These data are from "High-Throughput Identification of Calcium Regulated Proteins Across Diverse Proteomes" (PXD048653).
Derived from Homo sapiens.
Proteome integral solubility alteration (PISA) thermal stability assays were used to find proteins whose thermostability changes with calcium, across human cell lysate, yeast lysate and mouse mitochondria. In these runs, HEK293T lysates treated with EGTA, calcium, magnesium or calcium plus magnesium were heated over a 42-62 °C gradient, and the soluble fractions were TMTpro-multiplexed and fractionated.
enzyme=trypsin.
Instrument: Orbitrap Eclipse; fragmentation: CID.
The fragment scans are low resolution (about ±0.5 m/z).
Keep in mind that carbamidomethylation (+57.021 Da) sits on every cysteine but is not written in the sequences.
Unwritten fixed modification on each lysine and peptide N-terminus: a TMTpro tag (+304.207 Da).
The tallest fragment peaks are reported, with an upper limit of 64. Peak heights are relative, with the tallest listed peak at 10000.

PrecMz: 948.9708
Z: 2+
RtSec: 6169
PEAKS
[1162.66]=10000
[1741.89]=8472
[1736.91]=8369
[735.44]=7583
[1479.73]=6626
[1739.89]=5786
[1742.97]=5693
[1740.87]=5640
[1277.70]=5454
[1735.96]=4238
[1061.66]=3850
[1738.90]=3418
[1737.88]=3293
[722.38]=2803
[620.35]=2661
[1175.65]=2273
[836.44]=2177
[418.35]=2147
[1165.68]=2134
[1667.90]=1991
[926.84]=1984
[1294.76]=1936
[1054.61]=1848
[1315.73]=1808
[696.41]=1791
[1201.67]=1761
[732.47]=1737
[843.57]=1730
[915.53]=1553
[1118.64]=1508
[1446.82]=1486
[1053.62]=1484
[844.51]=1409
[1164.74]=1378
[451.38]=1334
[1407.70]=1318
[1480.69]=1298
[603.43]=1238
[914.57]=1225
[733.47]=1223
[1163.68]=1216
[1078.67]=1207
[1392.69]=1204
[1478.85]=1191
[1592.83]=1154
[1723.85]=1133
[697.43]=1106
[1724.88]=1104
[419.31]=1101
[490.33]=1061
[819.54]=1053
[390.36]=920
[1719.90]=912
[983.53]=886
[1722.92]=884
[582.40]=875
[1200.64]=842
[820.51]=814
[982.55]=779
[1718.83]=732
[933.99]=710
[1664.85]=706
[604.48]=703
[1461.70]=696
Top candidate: ISDDTPLEMMTSPR
Probability: 98%
Not ruled out: -
Mods: only the fixed ones
Precursor error: -1.2 ppm
Matched intensity: 37%
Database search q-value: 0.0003
Protein: BCAS3 microtubule associated cell migration factor (BCAS3, Q9H6U6)
Position in protein: 638-651
Species: Homo sapiens
Neutral mass: 1895.927 Da
Order not fixed by the main ion series: P6-E8, M9-P13
What each peak is: 722.38 -> y6 | 1061.66 -> y9 +PLE | 1162.66 -> y10 +T | 1277.70 -> y11 +D | 1392.69 -> y12 +D | 1479.73 -> y13 +S | 418.35 -> b1 +I | 620.35 -> b3 +SD | 735.44 -> b4 +D | 836.44 -> b5 +T | 1175.65 -> b8 +PLE | 1722.92 -> b13 | 1461.70 -> y13-H2O | 915.53 -> b6-H2O | 390.36 -> a1 | 1163.68 -> y10 M+1 | 1480.69 -> y13 M+1 | 1723.85 -> b13 M+1